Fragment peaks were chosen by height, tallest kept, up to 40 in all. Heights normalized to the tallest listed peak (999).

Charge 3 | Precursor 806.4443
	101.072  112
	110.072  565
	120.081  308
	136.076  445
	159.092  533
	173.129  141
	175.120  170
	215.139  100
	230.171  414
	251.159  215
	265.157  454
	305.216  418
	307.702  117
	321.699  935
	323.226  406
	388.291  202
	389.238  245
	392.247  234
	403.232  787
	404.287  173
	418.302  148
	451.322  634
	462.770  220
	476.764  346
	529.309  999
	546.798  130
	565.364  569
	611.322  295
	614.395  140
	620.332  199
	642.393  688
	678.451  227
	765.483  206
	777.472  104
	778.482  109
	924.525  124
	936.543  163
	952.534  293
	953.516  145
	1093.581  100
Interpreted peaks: 451.322 [y_1] | 565.364 [y_2] | 678.451 [y_3] | 765.483 [y_4] | 936.543 [y_6] | 392.247 [b_1] | 529.309 [b_2] | 265.157 [b_2²⁺] | 642.393 [b_3] | 321.699 [b_3²⁺] | 403.232 [b_4²⁺] | 952.534 [b_5] | 476.764 [b_5²⁺] | 620.332 [b_7²⁺] | 611.322 [b_7-H2O²⁺] | 614.395 [a_3] | 924.525 [a_5] | 215.139 [internal TL] | 110.072 [imm(H)] | 120.081 [imm(F)] | 136.076 [imm(Y)] | 159.092 [imm(W)] | 305.216 [intact tag]
Rank 1: (tmtpro)-SHLYFWTLEGNSLNK(tmtpro) (confidence 99%)
Modifications: a TMTpro tag on the N-terminus and a TMTpro tag on K15 | Monoisotopic mass: 2416.3036 Da | Mass error: +3.1 ppm | Intensity explained: 75% | Backbone bonds with an ion: 11 of 14 | Protein match: Echinoderm microtubule-associated protein-like 1 (Eml1, Q05BC3) | Position in protein: 392-406 | Species: Mus musculus | Observed mass: 2416.311 Da | Order taken from the database: W6-T7, L8-E9, G10-N11

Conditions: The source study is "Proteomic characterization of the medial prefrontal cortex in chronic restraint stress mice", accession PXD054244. The specimen is from Mus musculus. Sample conditions: material: medial prefrontal cortex. Proteins were cut into peptides with trypsin. The mass spectrometer was Orbitrap Fusion Lumos.